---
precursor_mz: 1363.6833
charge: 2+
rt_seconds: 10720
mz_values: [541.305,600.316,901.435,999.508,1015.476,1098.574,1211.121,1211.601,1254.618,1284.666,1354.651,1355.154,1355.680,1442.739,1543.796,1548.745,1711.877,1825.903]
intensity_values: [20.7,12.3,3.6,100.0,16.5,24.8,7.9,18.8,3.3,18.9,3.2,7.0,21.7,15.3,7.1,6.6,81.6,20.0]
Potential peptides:
1. FASPLEQQNPATSASVVPMMVHVTGK: very likely
Modifications: none; Chemical formula: C119H192N32O37S2; Calculated monoisotopic mass: 2725.3568 Da; Mass error: -1.7 ppm; Matched intensity: 90%; Backbone bonds with an ion: 11 of 25; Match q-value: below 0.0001; Taxon: Pseudomonas putida; Observed mass: 2725.352 Da; Residues whose order the peaks leave open: F1-A2, P4-Q8, P10-A11, S13-A14, S15-V16, P18-V21, H22-V23, T24-K26
Peaks accounted for: 999.508 = y9, 1711.877 = y17, 1098.574 = y10, 541.305 = y5, 1825.903 = y18, 1284.666 = y12, 1211.601 = b23++, 1015.476 = b9, 1442.739 = y14, 1211.121 = y23++, 1543.796 = y15, 1355.154 = prec-NH3++, 901.435 = b8, 1254.618 = y24++, 1354.651 = prec-H2O++

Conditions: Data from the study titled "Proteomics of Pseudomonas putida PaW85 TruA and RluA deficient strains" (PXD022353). Sample species: Pseudomonas putida KT2440. Experimental condition: strain: PaW85 (KT2440 isogenic); material: whole cells; genotype: rluA deletion; medium: M9 glucose + casamino acids; time: mid-log phase. The proteins had been digested by trypsin. Instrument | LTQ Orbitrap XL.